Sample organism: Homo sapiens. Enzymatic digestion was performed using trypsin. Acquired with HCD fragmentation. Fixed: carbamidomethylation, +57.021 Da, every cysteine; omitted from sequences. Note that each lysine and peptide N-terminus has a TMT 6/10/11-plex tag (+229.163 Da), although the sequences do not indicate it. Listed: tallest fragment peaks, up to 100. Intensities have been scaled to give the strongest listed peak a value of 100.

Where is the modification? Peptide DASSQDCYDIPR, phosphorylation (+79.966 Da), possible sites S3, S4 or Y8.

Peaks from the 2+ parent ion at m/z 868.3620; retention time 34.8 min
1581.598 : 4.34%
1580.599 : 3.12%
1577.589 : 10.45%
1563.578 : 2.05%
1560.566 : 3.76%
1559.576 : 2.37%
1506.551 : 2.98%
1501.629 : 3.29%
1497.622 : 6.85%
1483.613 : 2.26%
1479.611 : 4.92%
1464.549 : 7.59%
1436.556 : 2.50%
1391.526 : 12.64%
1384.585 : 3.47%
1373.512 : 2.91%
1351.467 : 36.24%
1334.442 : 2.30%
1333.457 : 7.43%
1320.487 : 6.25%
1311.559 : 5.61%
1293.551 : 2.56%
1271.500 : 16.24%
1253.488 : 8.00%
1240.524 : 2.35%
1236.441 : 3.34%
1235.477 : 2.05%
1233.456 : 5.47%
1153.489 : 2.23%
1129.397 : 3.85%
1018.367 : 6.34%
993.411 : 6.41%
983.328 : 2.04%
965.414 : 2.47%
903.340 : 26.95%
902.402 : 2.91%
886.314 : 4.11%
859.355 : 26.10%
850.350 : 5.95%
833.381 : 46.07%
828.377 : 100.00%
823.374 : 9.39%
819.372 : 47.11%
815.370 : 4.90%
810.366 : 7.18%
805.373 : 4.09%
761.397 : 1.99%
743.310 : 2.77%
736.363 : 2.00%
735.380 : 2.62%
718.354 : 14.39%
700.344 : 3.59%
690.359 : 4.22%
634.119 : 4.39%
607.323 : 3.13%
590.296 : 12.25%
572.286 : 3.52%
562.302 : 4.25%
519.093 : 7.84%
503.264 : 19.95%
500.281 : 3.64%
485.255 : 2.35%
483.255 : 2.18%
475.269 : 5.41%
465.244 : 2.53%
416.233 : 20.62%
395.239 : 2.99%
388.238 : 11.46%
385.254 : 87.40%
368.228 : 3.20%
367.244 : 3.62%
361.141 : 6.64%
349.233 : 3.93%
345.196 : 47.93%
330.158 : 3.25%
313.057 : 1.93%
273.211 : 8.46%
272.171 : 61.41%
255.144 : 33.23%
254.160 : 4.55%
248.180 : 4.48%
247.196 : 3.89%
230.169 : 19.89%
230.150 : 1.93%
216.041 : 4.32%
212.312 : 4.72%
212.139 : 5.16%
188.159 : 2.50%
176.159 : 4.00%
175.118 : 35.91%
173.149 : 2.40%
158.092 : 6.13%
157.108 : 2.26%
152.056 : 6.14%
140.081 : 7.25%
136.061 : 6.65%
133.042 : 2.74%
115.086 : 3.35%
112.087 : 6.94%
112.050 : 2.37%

Take b5 at 718.354, b6 at 833.381 and y6 at 903.340: this evidence fits Y8 and not S4. ion(s): b3 at 503.264, b6 at 833.381 and y6 at 903.340 | fits: Y8 | does not fit: S3. DASSQDCY[Phospho]DIPR, modified at Y8.

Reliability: 99%
Peak annotations:
m/z 385.254: y3
m/z 272.171: y2
m/z 345.196: b1
m/z 819.372: p-98^2+
m/z 833.381: b6
m/z 1351.467: b9
m/z 175.118: y1
m/z 255.144: y2-17
m/z 903.340: y6
m/z 859.355: p-18^2+
m/z 416.233: b2
m/z 503.264: b3
m/z 230.169: whole tag
m/z 718.354: b5
m/z 1391.526: y11
m/z 590.296: b4
m/z 388.238: a2
m/z 519.093: DCY[Phospho] internal
m/z 1464.549: b10
m/z 1333.457: b9-18
m/z 112.087: immonium R-17
m/z 993.411: b7
m/z 1018.367: y7
m/z 1320.487: y10
m/z 158.092: y1-17
m/z 1233.456: y9
m/z 475.269: a3
m/z 815.370: b6-18
m/z 254.160: y2-18
m/z 634.119: DCY[Phospho]D internal
m/z 216.041: immonium Y(ph)
m/z 562.302: a4
m/z 690.359: a5
m/z 886.314: y6-17
m/z 1129.397: y8-17
m/z 500.281: y4
m/z 367.244: y3-18
m/z 700.344: b5-18
m/z 572.286: b4-18
m/z 1236.441: b8
m/z 368.228: y3-17
m/z 1373.512: y11-18
m/z 743.310: y5
m/z 133.042: immonium C(cam)
m/z 1436.556: a10
m/z 965.414: a7
m/z 485.255: b3-18
m/z 1334.442: b9-17
m/z 157.108: y1-18
m/z 483.255: y4-17